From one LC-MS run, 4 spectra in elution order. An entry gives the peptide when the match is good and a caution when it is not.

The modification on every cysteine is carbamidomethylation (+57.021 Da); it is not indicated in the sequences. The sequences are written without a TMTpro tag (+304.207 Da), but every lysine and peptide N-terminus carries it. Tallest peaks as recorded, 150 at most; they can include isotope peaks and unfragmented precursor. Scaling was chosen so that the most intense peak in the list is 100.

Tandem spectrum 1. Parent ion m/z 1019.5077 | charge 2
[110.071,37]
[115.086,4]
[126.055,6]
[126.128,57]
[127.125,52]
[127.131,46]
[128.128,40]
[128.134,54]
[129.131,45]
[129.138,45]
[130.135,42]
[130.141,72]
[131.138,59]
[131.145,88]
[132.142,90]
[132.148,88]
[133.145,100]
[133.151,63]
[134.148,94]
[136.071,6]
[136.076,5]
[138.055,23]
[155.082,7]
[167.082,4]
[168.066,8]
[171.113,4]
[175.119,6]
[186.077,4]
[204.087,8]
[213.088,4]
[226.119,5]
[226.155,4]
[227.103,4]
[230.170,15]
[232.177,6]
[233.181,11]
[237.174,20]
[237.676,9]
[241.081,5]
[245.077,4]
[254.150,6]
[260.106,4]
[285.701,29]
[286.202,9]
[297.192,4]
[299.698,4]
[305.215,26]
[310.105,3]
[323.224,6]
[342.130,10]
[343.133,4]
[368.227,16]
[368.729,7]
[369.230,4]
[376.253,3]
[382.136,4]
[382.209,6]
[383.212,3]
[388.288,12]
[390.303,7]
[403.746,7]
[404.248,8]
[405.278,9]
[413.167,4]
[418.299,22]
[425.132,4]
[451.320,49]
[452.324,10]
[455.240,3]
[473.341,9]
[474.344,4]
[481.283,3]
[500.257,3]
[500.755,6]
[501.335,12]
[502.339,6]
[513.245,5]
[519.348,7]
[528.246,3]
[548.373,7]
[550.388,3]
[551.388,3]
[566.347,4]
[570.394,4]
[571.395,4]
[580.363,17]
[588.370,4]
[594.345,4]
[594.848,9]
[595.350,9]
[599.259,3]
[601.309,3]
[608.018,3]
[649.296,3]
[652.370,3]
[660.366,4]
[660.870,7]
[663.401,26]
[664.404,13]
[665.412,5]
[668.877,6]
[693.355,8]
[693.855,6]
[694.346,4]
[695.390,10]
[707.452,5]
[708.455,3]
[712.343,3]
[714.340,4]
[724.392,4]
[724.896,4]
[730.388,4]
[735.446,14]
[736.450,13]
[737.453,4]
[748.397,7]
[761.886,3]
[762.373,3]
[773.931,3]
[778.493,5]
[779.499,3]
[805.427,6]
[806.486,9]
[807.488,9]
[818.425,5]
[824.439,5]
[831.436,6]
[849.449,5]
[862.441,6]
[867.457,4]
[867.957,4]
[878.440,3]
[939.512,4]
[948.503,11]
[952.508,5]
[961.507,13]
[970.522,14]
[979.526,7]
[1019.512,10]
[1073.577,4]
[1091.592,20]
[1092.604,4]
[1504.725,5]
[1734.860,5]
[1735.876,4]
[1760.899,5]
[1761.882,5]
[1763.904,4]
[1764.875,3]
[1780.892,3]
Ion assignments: 133.15: reporter ion, 134.15: reporter ion, 132.14: reporter ion, 131.15: reporter ion, 132.15: reporter ion, 130.14: reporter ion, 133.15: reporter ion, 131.14: reporter ion, 126.13: reporter ion, 128.13: reporter ion, 127.13: reporter ion, 451.32: y1, 127.13: reporter ion, 129.14: reporter ion, 129.13: reporter ion, 130.14: reporter ion, 128.13: reporter ion, 305.22: intact tag, 418.30: b1, 1091.59: y7, 580.36: y2, 970.52: prec-H3PO4^2, 501.34: b2-H2O, 695.39: y3, 452.32: y1 13C, 1019.51: prec^2, 390.30: a1, 748.40: b4-H2O, 519.35: b2, 502.34: b2-H2O 13C, 849.45: b5-H3PO4, 824.44: y4, 1092.60: y7 13C, 588.37: b3-H2O, 1073.58: y7-H2O
Putative peptide: LTSCT[+79.9663]PGLEDEK
Reliability: toss-up, 50%
Could also be: LTS[+79.9663]CTPGLEDEK (toss-up, 45%)
These differ only in where the modification sits.

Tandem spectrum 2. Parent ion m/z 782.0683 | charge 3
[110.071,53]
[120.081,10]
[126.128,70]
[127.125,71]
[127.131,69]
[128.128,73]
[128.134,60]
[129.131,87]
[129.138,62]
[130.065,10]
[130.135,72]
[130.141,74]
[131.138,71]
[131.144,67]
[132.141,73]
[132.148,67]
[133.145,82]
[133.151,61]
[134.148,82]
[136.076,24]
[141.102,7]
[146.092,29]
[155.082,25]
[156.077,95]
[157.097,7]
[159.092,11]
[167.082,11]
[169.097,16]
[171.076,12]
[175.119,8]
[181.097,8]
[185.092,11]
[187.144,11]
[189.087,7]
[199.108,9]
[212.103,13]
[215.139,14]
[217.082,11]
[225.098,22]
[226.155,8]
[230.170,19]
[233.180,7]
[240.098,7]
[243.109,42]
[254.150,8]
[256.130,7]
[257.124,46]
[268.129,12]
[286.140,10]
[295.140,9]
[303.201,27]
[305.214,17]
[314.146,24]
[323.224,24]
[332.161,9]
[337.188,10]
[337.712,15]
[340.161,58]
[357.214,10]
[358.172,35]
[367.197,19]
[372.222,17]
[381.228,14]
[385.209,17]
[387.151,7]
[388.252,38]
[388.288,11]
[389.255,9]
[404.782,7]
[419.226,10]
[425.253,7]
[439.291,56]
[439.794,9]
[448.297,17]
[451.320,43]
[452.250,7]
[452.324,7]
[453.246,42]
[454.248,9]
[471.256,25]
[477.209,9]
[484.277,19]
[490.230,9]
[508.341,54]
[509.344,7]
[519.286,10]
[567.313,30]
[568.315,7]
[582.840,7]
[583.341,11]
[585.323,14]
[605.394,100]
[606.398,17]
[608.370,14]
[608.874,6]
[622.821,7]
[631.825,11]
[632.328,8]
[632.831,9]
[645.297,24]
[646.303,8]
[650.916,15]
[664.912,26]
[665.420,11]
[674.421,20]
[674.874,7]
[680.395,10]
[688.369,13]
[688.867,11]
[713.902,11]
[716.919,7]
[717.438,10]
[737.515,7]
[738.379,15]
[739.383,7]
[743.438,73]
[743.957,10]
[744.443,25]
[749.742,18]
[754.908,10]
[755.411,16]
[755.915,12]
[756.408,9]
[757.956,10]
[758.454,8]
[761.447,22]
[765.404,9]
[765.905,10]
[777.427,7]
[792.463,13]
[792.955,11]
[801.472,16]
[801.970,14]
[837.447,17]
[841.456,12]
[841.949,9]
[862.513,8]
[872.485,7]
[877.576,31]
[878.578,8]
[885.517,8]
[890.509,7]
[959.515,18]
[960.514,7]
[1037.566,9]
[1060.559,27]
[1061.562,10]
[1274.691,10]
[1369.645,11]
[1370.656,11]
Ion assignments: 156.08: y1, 129.13: reporter ion, 134.15: reporter ion, 133.15: reporter ion, 130.14: reporter ion, 132.14: reporter ion, 128.13: reporter ion, 130.14: reporter ion, 127.13: reporter ion, 131.14: reporter ion, 126.13: reporter ion, 127.13: reporter ion, 131.14: reporter ion, 132.15: reporter ion, 129.14: reporter ion, 133.15: reporter ion, 128.13: reporter ion, 439.29: b3-H3PO4^2, 110.07: immonium H, 243.11: y2, 877.58: b3-H3PO4, 664.91: b8-H3PO4^2, 645.30: y6, 314.15: y3, 136.08: immonium Y, 225.10: y2-H2O, 305.21: intact tag, 801.47: b10-H3PO4^2, 801.97: b10-H3PO4^2 13C, 608.37: b7-H3PO4^2, 841.46: b10-H2O^2, 1370.66: y13 13C, 713.90: b8^2, 159.09: immonium W, 1369.65: y13, 757.96: b9-H3PO4^2, 332.16: internal PAY, 477.21: y4, 490.23: internal PAYAS, 439.79: b3-H3PO4^2 13C, 646.30: y6 13C, 758.45: b9-H3PO4^2 13C, 878.58: b3-H3PO4 13C, 885.52: b12-H3PO4^2, 737.52: b1, 256.13: internal SPA, 452.25: internal PPSGL, 404.78: b2^2, 608.87: b7-H3PO4^2 13C
Putative peptide: KAS[+79.9663]PPSGLWSPAYASH
Reliability: near certain, 98%

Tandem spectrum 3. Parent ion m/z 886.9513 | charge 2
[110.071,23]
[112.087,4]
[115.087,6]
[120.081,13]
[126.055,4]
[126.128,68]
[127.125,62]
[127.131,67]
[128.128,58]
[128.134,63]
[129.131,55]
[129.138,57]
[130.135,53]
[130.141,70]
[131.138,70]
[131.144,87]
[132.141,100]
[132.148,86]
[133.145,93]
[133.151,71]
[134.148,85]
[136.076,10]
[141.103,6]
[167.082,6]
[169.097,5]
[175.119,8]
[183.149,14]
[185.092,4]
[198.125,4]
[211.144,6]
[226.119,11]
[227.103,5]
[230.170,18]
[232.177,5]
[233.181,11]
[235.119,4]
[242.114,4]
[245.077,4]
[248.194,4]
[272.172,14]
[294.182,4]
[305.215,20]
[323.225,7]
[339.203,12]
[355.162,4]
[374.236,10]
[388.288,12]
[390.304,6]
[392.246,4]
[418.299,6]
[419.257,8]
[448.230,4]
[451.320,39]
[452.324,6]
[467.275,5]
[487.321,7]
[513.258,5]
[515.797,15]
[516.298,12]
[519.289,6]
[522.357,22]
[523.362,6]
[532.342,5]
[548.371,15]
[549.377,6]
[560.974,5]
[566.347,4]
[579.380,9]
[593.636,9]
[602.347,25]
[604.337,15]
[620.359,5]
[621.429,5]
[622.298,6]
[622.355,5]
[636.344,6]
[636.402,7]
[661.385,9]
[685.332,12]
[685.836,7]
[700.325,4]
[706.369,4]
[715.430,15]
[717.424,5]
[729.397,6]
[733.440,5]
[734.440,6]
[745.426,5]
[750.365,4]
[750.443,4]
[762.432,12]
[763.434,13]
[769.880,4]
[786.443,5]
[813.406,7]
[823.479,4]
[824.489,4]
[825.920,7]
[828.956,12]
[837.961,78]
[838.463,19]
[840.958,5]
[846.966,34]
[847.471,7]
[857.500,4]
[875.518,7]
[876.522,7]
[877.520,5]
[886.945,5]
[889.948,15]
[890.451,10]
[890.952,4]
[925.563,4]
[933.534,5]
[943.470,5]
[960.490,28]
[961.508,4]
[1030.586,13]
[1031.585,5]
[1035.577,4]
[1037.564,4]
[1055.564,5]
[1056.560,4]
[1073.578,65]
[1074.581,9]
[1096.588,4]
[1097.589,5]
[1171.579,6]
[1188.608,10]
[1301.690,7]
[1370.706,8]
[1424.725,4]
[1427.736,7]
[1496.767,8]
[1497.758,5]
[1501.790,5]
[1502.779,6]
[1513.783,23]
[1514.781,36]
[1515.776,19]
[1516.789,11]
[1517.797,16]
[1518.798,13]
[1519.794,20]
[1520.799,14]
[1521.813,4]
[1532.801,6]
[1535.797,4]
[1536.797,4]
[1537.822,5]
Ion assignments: 132.14: reporter ion, 133.15: reporter ion, 131.14: reporter ion, 132.15: reporter ion, 134.15: reporter ion, 837.96: prec-H3PO4^2, 133.15: reporter ion, 131.14: reporter ion, 130.14: reporter ion, 126.13: reporter ion, 127.13: reporter ion, 1073.58: y9, 128.13: reporter ion, 127.13: reporter ion, 128.13: reporter ion, 129.14: reporter ion, 129.13: reporter ion, 130.14: reporter ion, 960.49: y8, 602.35: b3-H3PO4, 305.22: intact tag, 838.46: prec-H3PO4^2 13C, 715.43: b4-H3PO4, 339.20: internal PIQ, 1188.61: y10, 1074.58: y9 13C, 175.12: y1, 1301.69: y11, 813.41: b4, 487.32: b2-H3PO4, 1171.58: y10-NH3, 622.30: y5, 886.95: prec^2, 1055.56: y9-H2O, 943.47: y8-NH3, 1056.56: y9-H2O 13C, 750.37: y6, 925.56: b6-H3PO4, 700.33: b3, 448.23: y3, 112.09: immonium R-NH3
Putative peptide: S[+79.9663]IDLPIQSSLCR
Reliability: near certain, 99%

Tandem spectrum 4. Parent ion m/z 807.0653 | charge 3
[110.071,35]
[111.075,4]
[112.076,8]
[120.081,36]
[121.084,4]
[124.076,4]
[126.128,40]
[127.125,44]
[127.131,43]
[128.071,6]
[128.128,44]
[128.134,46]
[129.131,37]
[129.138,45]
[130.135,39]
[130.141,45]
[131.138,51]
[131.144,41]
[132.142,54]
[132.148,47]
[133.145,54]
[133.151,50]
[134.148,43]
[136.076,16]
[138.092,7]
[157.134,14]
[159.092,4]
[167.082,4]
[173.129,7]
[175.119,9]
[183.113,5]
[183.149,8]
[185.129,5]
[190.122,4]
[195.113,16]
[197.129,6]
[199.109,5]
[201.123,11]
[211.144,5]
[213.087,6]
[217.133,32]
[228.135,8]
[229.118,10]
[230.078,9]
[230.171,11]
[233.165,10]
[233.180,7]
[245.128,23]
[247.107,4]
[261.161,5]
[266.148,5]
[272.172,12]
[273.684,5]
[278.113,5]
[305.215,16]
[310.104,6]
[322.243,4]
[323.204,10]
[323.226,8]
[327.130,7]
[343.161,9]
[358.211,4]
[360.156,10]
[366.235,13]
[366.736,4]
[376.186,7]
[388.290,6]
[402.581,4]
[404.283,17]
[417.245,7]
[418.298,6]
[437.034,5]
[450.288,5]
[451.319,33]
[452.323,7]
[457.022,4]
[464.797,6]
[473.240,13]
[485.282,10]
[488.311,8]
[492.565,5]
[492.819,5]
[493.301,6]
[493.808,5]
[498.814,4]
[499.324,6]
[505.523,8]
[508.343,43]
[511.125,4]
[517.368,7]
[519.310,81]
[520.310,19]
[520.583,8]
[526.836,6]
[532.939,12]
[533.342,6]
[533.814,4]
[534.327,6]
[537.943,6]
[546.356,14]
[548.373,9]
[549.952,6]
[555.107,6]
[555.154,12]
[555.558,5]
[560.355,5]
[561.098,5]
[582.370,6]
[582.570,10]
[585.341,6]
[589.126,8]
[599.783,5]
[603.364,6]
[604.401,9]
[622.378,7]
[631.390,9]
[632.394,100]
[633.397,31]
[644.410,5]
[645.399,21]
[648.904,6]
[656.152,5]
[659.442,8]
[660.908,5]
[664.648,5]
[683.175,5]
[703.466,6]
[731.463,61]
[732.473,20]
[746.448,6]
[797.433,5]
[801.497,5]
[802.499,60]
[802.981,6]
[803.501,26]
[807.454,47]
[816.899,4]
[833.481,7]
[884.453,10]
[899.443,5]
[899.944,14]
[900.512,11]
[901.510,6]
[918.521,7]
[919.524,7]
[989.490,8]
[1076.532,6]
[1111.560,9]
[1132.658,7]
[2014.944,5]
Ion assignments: 132.14: reporter ion, 133.15: reporter ion, 131.14: reporter ion, 133.15: reporter ion, 132.15: reporter ion, 128.13: reporter ion, 129.14: reporter ion, 130.14: reporter ion, 127.13: reporter ion, 128.13: reporter ion, 127.13: reporter ion, 134.15: reporter ion, 131.14: reporter ion, 126.13: reporter ion, 130.14: reporter ion, 129.13: reporter ion, 305.22: intact tag, 546.36: b2, 272.17: y2, 900.51: b6-H2O, 884.45: y9-H3PO4, 175.12: y1, 659.44: b3, 918.52: b6, 919.52: b6 13C, 1132.66: b8, 418.30: b1, 901.51: b6-H2O 13C, 797.43: y8-H3PO4
Putative peptide: LQLDGSLTMSSSGSLQAS[+79.9663]PR
Reliability: toss-up, 40%
Could also be: LQLDGSLTMSSSGS[+79.9663]LQASPR (long shot, 15%); LQLDGSLT[+79.9663]MSSSGSLQASPR (long shot, 15%); LQLDGSLTMS[+79.9663]SSGSLQASPR (long shot, 5%)
These differ only in where the modification sits.

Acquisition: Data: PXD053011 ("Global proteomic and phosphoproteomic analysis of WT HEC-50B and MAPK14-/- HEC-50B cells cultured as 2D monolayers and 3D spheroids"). The specimen is from Homo sapiens. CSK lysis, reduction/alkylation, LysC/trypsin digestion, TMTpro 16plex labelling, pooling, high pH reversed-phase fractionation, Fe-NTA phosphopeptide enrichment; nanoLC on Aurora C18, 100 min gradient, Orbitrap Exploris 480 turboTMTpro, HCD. Sample conditions: strain: HEC-50B; material: cells; time: 12 days culture; extract: phosphopeptides (Fe-NTA enrichment); mixed conditions: wild type and MAPK14 knockout, 2D monolayer and 3D spheroid; fraction: 1. The proteins had been digested by trypsin. The mass spectrometer used was Orbitrap Exploris 480, with HCD as the fragmentation method.